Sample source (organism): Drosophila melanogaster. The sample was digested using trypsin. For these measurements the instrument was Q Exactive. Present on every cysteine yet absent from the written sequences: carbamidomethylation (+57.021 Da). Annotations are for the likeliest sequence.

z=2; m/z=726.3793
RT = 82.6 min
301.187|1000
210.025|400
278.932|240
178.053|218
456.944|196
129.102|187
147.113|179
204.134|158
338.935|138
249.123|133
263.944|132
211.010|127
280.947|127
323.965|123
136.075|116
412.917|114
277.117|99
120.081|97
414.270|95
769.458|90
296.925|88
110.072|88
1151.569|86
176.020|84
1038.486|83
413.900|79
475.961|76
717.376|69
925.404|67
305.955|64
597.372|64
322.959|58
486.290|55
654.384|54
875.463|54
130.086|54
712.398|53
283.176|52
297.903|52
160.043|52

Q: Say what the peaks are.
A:
- y_1 +K, 147.11
- y_2 +G, 204.13
- y_3 +P, 301.19
- y_4 +L, 414.27
- y_8, 769.46
- b_2 +EF, 277.12
- b_8, 925.40
- b_9 +I, 1038.49
- b_10 +L, 1151.57
- y_1-18, 129.10
- y_1-17, 130.09
- y_3-18, 283.18
- a_2, 249.12
- precursor-18^2+, 717.38
- immonium F, 120.08
- immonium Y, 136.08

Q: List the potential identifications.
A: EFYDKGGQILPGK
P(correct): 99%